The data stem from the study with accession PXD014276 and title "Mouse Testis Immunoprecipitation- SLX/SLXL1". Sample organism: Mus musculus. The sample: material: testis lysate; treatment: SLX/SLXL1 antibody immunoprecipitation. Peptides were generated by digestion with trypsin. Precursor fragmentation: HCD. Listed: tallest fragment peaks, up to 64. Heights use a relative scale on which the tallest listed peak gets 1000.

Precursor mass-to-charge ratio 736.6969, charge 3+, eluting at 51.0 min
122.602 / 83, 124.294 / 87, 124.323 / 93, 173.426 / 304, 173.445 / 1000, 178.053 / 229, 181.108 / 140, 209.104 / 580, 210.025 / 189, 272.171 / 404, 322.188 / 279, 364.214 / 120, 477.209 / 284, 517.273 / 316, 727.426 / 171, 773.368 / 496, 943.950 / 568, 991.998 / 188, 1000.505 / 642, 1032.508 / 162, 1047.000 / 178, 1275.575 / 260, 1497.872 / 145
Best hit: AHLNNITSSGGEQGDGLREPR, 0.90
PTMs: none
Chemical formula: C89H146N32O34
Precursor error: +0.4 ppm
Species: Mus musculus
Observed mass: 2207.069 Da
Peak annotations:
mz,ion
181.11,a2
209.10,b2
272.17,y2
322.19,b3
364.21,y6^2
727.43,y6
773.37,y15^2
943.95,y18^2
992.00,y19-17^2
1000.51,y19^2